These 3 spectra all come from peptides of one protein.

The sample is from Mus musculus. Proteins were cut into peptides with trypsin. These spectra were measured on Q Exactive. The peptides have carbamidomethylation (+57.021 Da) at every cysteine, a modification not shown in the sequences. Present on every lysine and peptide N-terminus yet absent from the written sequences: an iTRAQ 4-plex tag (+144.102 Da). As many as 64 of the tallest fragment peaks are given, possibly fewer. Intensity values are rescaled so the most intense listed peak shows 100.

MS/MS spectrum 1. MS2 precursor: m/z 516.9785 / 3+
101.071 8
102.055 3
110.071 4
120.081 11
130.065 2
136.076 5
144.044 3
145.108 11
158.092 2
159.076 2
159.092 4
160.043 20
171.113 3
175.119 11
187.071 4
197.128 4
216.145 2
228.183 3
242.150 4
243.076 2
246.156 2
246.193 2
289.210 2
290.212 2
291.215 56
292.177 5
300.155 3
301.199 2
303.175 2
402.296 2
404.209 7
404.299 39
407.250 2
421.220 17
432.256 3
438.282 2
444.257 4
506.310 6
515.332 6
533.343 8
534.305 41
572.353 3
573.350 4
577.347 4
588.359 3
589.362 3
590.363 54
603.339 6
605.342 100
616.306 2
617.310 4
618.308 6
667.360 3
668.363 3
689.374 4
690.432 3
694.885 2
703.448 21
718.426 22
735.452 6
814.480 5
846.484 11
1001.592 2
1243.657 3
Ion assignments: 291.215: y1+ +K, 404.299: y2+ +L, 533.343: y3+ +E, 590.363: y4+ +G, 703.448: y5+ +L, 292.177: b1+ +F, 421.220: b2+ +E, 534.305: b3+ +L, 605.342: b4+ +A, 718.426: b5+ +L, 846.484: b6+ +Q, 515.332: y3-H2O+, 572.353: y4-H2O+, 814.480: y6-NH3+, 407.250: y6-H2O++, 506.310: a3+, 577.347: a4+, 690.432: a5+, 159.076: internal-GE-CO, 171.113: internal-LG, 187.071: internal-GE, 242.150: internal-LQ, 300.155: internal-LGE, 101.071: immonium Q, 102.055: immonium E, 120.081: immonium F, 145.108: intact tag
Leading candidate: FELALQLGELK, 99%

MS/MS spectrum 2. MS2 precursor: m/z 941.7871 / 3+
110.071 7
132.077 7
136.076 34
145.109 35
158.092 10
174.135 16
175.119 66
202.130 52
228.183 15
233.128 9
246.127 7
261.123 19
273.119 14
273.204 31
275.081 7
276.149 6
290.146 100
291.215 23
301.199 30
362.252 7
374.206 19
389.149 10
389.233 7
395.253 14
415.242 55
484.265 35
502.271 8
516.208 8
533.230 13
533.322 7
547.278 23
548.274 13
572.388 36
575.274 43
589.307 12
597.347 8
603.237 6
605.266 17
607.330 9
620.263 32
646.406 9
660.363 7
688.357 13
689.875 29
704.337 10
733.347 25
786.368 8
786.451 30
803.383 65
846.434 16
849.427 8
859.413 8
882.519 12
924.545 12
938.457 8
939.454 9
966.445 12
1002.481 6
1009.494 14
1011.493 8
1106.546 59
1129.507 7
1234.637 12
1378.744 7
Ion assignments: 175.119: y1+ +R, 290.146: y2+ +D, 533.230: y5+ +GAD, 620.263: y6+ +S, 733.347: y7+ +I, 846.434: y8+ +L, 1009.494: y9+ +Y, 1106.546: y10+ +P, 1378.744: y11+ +K, 689.875: y11++, 202.130: b1+ +G, 301.199: b2+ +V, 415.242: b3+ +N, 575.274: b4+ +C, 688.357: b5+ +I, 803.383: b6+ +D, 966.445: b7+ +Y, 1129.507: b8+ +Y, 859.413: b13++, 158.092: y1-NH3+, 273.119: y2-NH3+, 516.208: y5-NH3+, 603.237: y6-NH3+, 1002.481: y17-NH3++, 174.135: a1+, 273.204: a2+, 547.278: a4+, 660.363: a5+, 938.457: a7+, 233.128: internal-PY-CO, 261.123: internal-PY, 275.081: internal-NC, 374.206: internal-PYL, 389.149: internal-CID, 502.271: internal-GGDK, 533.322: internal-KPY, 646.406: internal-KPYL, 136.076: immonium Y, 145.109: intact tag, 939.454: a7+ isotope
Leading candidate: GVNCIDYYSGGDKPYLISGADDR, 99%

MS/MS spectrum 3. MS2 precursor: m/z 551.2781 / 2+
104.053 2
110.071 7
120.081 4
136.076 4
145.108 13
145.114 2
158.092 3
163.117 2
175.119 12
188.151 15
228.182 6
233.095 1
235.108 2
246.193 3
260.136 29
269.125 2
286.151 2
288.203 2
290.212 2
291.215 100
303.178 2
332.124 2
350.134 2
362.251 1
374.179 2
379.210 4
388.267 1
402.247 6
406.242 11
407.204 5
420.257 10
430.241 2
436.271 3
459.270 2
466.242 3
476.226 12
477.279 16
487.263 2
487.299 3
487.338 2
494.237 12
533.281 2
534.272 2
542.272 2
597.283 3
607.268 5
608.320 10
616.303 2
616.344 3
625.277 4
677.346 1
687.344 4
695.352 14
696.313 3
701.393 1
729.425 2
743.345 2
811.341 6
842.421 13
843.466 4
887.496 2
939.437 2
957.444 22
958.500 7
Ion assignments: 291.215: y1+ +K, 406.242: y2+ +D, 477.279: y3+ +A, 608.320: y4+ +M, 695.352: y5+ +S, 842.421: y6+ +F, 260.136: b1+ +D, 407.204: b2+ +F, 494.237: b3+ +S, 625.277: b4+ +M, 696.313: b5+ +A, 811.341: b6+ +D, 459.270: y3-H2O+, 677.346: y5-H2O+, 476.226: b3-H2O+, 607.268: b4-H2O+, 379.210: a2+, 466.242: a3+, 597.283: a4+, 542.272: prec-H2O++, 235.108: internal-FS, 104.053: immonium M, 120.081: immonium F, 145.108: intact tag
Leading candidate: DFSMADK, 99%

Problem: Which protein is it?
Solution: Coatomer subunit beta' (Copb2, O55029).

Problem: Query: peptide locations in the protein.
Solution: GVNCIDYYSGGDKPYLISGADDR (187-209), DFSMADK (602-608), FELALQLGELK (645-655).

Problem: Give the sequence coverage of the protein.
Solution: Out of 905 residues, 41; that is 5%.